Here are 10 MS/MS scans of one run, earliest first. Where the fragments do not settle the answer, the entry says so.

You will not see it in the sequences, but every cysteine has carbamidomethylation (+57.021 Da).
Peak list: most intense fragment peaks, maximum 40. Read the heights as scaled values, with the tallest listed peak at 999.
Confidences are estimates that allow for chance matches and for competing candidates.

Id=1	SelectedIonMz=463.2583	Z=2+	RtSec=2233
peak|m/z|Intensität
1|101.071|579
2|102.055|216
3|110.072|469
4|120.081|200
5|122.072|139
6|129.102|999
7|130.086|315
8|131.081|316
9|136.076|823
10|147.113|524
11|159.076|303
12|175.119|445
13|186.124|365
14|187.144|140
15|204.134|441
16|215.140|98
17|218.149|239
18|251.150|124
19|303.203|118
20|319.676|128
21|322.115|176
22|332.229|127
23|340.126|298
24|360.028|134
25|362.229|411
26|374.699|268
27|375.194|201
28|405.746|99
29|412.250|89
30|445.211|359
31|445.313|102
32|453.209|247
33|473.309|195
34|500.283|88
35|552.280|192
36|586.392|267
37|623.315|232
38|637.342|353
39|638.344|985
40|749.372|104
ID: DSHLVAVGK (prob. 0.99)
Fragment annotation:
110.07	imm(H)
129.10	y1-H2O
130.09	y1-NH3
147.11	y1
186.12	y2-H2O
204.13	y2
303.20	y3
322.12	b3-H2O
340.13	b3
362.23	y7++
405.75	y8++
453.21	b4
473.31	y5
552.28	b5
586.39	y6
623.32	b6

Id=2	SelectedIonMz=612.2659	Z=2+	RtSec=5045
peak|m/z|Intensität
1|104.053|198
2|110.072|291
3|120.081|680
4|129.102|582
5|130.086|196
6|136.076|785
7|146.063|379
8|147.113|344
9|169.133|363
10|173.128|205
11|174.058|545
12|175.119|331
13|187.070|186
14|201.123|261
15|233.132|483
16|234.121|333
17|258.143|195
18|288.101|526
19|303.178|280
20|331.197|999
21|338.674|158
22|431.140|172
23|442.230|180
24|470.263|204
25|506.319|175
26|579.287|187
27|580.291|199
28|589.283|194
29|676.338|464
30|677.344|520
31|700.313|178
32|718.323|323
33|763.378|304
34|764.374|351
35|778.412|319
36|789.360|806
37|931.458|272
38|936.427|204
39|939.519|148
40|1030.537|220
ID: [Acetyl]-MNFAEEEPSK (prob. 0.99)
Fragment annotation:
104.05	imm(M)
120.08	imm(F)
129.10	y1-H2O
130.09	y1-NH3
146.06	a1
147.11	y1
174.06	b1
288.10	b2
331.20	y3
442.23	y4-H2O
589.28	y5
700.31	y6-H2O
718.32	y6
789.36	y7
936.43	y8

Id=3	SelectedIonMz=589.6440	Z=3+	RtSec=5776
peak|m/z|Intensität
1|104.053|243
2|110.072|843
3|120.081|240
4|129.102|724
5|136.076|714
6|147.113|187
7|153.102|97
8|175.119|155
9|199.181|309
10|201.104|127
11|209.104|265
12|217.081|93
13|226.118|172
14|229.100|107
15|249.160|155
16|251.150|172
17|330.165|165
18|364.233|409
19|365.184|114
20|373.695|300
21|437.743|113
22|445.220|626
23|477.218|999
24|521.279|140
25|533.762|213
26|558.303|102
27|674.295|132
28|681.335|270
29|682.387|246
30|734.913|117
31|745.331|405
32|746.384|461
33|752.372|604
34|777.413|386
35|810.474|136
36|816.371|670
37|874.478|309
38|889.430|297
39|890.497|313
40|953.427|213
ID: KGVYLTDIMPQGVAM[Oxidation]K (prob. 0.90)
Fragment annotation:
104.05	imm(M)
129.10	y1-H2O
136.08	imm(Y)
147.11	y1
330.17	int LTD
365.18	y3
373.70	y7++
521.28	y5
682.39	y7-CH4SO
746.38	y7
777.41	b7
890.50	b8

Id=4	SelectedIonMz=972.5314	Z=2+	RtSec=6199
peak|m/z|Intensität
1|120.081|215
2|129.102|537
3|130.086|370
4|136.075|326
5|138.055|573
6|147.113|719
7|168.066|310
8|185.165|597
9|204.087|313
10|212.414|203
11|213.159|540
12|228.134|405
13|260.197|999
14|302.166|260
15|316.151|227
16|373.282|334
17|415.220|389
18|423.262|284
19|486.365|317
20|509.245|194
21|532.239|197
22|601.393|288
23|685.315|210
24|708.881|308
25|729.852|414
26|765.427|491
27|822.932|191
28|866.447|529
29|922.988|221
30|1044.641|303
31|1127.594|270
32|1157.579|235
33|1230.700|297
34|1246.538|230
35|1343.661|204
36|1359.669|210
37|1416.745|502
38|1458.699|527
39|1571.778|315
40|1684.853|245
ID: VLSDLGEGEKVTDDIIIK (prob. 0.99)
Fragment annotation:
129.10	y1-H2O
130.09	y1-NH3
147.11	y1
185.17	a2
213.16	b2
260.20	y2
316.15	int LSD
373.28	y3
415.22	b4
486.37	y4
601.39	y5
708.88	y13++
729.85	b14++
765.43	y14++
822.93	y15++
866.45	y16++
922.99	y17++
1044.64	y9
1127.59	b11
1230.70	y11
1343.66	b13
1416.75	y13
1458.70	b14
1571.78	b15
1684.85	b16

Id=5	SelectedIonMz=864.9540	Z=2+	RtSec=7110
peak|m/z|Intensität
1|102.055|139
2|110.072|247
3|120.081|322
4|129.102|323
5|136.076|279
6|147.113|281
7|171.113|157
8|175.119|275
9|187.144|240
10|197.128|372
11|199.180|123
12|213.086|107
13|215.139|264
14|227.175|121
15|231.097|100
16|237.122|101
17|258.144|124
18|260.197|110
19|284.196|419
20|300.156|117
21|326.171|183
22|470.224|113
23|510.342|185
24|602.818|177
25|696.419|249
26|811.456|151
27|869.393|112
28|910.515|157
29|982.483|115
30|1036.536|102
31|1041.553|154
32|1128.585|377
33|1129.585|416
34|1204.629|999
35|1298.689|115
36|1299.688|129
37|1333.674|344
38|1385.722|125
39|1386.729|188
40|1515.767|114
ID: LTESGLSMVDWHLIK (prob. 0.99)
Fragment annotation:
102.06	imm(E)
110.07	imm(H)
129.10	y1-H2O
147.11	y1
187.14	a2
197.13	b2-H2O
215.14	b2
258.14	int SGL
260.20	y2
326.17	b3-H2O
470.22	b5-H2O
510.34	y4
696.42	y5
910.52	y7
1041.55	y8
1128.59	y9
1298.69	y11
1299.69	y11 isotope
1385.72	y12
1386.73	y12 isotope
Apparently also in the isolation window: GLLIEPAANSYLLAER/2 at m/z 865.48, with b2 171.11, y1 175.12, b3 284.20, y9 1036.54, b11 1129.59, y11 1204.63, y12 1333.67

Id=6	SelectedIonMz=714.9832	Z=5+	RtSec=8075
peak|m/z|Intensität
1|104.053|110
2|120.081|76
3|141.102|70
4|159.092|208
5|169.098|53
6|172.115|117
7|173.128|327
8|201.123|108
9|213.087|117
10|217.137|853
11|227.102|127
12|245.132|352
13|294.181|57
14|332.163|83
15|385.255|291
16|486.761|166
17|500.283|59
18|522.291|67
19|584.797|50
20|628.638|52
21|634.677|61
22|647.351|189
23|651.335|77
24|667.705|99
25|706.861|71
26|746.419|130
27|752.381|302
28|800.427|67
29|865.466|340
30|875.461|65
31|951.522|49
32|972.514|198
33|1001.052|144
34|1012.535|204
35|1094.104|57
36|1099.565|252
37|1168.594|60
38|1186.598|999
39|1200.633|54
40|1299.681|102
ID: SLPAGSLISLHIYALHRNSAVWPDPEVFDPLR (prob. 0.60)
Fragment annotation:
120.08	imm(F)
159.09	imm(W)
173.13	a2
201.12	b2
385.26	y3
486.76	y8++
500.28	y4
647.35	y5
746.42	y6
875.46	y7
972.51	y8

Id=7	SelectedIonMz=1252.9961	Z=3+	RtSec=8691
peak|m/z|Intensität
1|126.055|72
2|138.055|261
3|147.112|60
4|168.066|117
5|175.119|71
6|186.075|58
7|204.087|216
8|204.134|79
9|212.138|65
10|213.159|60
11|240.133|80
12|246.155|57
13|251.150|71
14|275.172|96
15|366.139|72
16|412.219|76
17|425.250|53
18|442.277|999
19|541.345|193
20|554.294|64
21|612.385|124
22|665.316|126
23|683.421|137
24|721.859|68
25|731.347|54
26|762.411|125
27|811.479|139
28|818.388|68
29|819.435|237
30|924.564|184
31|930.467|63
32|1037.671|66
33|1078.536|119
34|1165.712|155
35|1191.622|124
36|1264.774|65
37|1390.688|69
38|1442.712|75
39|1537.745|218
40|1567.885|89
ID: LHPAPEATVAATCAFPSVQAAVDSTVQILQAAVPVAR (prob. 0.90)
Fragment annotation:
175.12	y1
246.16	y2
251.15	b2
412.22	int PSVQ
425.25	y4-NH3
442.28	y4
541.35	y5
554.29	int PSVQAA
612.39	y6
683.42	y7
811.48	y8
924.56	y9
1165.71	y11
1264.77	y12
1390.69	b14
1537.75	b15
1567.89	y15

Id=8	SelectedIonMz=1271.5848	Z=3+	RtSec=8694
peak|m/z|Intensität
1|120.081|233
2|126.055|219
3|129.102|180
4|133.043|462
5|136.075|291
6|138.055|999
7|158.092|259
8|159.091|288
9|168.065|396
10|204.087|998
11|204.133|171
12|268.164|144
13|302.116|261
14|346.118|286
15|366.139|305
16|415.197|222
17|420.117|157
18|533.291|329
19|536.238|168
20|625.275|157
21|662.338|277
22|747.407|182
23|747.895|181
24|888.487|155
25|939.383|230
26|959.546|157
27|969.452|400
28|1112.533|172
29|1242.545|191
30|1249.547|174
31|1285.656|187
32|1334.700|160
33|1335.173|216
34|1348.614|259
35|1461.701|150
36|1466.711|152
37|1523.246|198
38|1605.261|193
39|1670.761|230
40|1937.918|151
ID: NACGSDYDFDVFVVRGAGAYICGEETALIESIEGK (prob. 0.90)
Fragment annotation:
120.08	imm(F)
129.10	y1-H2O
133.04	imm(C(cam))
136.08	imm(Y)
158.09	a2
204.13	y2
346.12	b3
420.12	int CGSD
533.29	y5
662.34	y6
888.49	y8
959.55	y9
1112.53	y21++
1334.70	y25++
1523.25	y28++

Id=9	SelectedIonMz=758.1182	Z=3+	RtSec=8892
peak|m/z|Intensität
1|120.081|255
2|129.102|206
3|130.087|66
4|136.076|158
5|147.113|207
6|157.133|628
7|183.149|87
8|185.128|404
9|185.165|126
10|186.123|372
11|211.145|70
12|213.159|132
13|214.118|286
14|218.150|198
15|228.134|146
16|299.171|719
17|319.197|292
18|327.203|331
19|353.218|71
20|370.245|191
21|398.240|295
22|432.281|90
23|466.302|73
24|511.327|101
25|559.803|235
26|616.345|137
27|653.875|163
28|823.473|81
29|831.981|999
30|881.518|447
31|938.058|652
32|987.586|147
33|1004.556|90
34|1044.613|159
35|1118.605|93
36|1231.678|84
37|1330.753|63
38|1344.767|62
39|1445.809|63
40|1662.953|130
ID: ALNVLVPIFYRDIVNLLTAK (prob. 0.90)
Fragment annotation:
120.08	imm(F)
129.10	y1-H2O
130.09	y1-NH3
136.08	imm(Y)
147.11	y1
157.13	a2
183.15	int PI-CO
185.13	b2
185.17	int VL-CO
186.12	int NV-CO
211.15	int PI
213.16	int VL
214.12	int NV
218.15	y2
228.13	int LN
299.17	b3
319.20	y3
327.20	int LNV
370.25	a4
398.24	b4
432.28	y4
511.33	b5
823.47	y14-NH3++
831.98	y14++
881.52	y15++
938.06	y16++
987.59	y17++
1044.61	y18++
1662.95	y14

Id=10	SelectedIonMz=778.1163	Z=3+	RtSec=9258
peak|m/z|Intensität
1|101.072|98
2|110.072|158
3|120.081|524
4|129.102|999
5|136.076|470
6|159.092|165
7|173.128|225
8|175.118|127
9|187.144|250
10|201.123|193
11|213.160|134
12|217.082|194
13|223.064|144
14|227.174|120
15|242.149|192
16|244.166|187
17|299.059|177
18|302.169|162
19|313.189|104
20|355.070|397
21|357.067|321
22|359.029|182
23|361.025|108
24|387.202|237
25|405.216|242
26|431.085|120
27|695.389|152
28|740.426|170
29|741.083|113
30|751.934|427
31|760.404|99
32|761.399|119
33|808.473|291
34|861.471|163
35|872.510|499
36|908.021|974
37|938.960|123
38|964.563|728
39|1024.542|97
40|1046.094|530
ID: [Acetyl]-AKYLAQIIVMGVQVVGRAFAR (prob. 0.90)
Fragment annotation:
101.07	imm(Q)
120.08	imm(F)
136.08	imm(Y)
175.12	y1
213.16	int IV
227.17	int II
242.15	b2
302.17	y5-NH3++
387.20	b3-H2O
405.22	b3
695.39	y13++
740.43	y20+++
751.93	y14++
808.47	y15++
872.51	y16++
908.02	y17++
964.56	y18++
1046.09	y19++

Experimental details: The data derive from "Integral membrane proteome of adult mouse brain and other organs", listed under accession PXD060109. Sample: Mus musculus. Conditions of this sample: genotype: wild type; material: kidney; extract: integral membrane fraction (carbonate-extracted); time: adult. The proteins had been digested by trypsin.